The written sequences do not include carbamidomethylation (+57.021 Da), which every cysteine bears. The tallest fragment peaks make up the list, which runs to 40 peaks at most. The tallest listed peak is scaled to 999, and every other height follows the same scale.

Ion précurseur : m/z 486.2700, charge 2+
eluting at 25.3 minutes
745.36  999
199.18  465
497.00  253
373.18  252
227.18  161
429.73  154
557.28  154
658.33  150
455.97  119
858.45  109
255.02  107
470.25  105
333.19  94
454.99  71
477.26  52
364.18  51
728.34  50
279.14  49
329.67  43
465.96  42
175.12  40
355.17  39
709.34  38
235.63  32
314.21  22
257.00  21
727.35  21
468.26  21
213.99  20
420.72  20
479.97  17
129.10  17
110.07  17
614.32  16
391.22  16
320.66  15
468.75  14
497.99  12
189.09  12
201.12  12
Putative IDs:
#1 LLSTSHGTR [99%]
Modified residues: none
Calculated monoisotopic mass: 970.5196 Da
Share of listed intensity explained: 79%
Backbone bonds with an ion: 7 of 8
Protein match: Mastermind-like protein 2 (MAML2, Q8IZL2)
Species: Homo sapiens
Annotated peaks:
- H immonium, 110.07
- y1, 175.12
- ST internal, 189.09
- a2, 199.18
- LS internal, 201.12
- b2, 227.18
- y4^2, 235.63
- y5^2, 279.14
- b3, 314.21
- y6-H2O^2, 320.66
- y6^2, 329.67
- y3, 333.19
- y7-H2O^2, 364.18
- y7^2, 373.18
- y8-H2O^2, 420.72
- y8^2, 429.73
- y4, 470.25
- prec-H2O^2, 477.26
- y5, 557.28
- y6, 658.33
- y7-H2O, 727.35
- y7-NH3, 728.34
- y7, 745.36
- y8, 858.45

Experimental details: The sample originates from Homo sapiens. Fragmentation was done with HCD.